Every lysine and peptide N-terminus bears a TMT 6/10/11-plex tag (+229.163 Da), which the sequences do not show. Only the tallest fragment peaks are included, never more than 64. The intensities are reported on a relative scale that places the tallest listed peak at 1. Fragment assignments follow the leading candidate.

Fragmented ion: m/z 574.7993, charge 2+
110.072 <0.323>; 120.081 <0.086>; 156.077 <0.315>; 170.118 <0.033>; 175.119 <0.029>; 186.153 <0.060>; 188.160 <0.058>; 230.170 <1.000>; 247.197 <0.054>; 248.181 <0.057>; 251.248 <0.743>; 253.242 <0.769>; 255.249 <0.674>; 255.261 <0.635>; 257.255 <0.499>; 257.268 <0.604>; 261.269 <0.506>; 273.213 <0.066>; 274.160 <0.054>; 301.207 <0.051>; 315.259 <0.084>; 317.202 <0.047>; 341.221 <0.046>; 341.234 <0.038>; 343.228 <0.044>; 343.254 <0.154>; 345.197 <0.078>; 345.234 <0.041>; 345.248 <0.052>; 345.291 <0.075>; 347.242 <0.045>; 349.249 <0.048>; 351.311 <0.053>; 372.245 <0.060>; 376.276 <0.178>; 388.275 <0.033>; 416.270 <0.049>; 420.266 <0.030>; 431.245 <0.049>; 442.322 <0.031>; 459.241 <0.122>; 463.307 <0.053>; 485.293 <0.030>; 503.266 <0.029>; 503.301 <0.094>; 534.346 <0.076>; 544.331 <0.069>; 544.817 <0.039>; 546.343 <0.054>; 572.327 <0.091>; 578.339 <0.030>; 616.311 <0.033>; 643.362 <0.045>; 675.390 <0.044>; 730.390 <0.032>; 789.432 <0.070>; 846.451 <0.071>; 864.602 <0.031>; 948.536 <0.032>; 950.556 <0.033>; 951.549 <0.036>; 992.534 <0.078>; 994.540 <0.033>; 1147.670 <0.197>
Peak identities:
mz,ion
156.077,y1 +H
317.202,b1 +S
416.270,b2 +V
503.301,b3 +S
675.390,b5 +AT
789.432,b7 +GG
846.451,b8 +G
485.293,b3-18
388.275,a2
110.072,immonium H
120.081,immonium F
230.170,tag ion
Peptide: SVSATGGGFH (very likely, 90%)
Mods: only the fixed ones; Elemental formula: C47[13C]4H78N13[15N]O16; Precursor error: +1.4 ppm; Backbone bonds with an ion: 7 of 9; Stretches of unproven order: A4-T5

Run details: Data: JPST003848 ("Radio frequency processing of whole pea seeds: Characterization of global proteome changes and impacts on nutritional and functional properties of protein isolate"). The sample material stems from Lathyrus oleraceus subsp. oleraceus. Conditions of this sample: material: seed protein isolate. Enzyme used for proteolysis: trypsin. Acquired on Q Exactive.